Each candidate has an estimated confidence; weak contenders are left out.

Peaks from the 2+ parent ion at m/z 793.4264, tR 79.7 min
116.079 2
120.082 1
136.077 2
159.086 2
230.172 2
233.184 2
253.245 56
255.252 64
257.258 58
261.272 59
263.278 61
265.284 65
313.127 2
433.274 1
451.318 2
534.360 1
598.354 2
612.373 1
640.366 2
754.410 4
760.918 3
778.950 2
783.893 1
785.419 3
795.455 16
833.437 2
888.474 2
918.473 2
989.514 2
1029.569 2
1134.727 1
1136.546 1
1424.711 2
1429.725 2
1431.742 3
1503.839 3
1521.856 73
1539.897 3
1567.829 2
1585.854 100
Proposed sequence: (tmtpro)-TSFNYAM(ox)K(tmtpro) - probable
PTMs: a TMTpro tag on the N-terminus, oxidation on M7 and a TMTpro tag on K8 | Calculated monoisotopic mass: 1584.8467 Da | Error: -5.3 ppm | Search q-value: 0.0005 | Protein's organism: Cricetulus griseus | Order not fixed by the main ion series: T1-F3, Y5-A6
Ions assigned:
116.079 2 none
120.082 1 F immonium
136.077 2 Y immonium
159.086 2 none
230.172 2 none
233.184 2 none
253.245 56 none
255.252 64 none
257.258 58 none
261.272 59 none
263.278 61 none
265.284 65 none
313.127 2 none
433.274 1 none
451.318 2 y(1)
534.360 1 y(2)-CH4SO
598.354 2 y(2)
612.373 1 a(3)
640.366 2 b(3)
754.410 4 b(4)
760.918 3 none
778.950 2 none
783.893 1 none
785.419 3 none
795.455 16 none
833.437 2 none
888.474 2 none
918.473 2 none
989.514 2 none
1029.569 2 y(6)-CH4SO
1134.727 1 none
1136.546 1 none
1424.711 2 none
1429.725 2 none
1431.742 3 none
1503.839 3 none
1521.856 73 none
1539.897 3 none
1567.829 2 none
1585.854 100 precursor

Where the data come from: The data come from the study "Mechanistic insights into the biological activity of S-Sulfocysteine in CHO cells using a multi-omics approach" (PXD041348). The sample analysed here came from Cricetulus griseus. The protease here was trypsin. Mass spectrometer used: timsTOF Pro.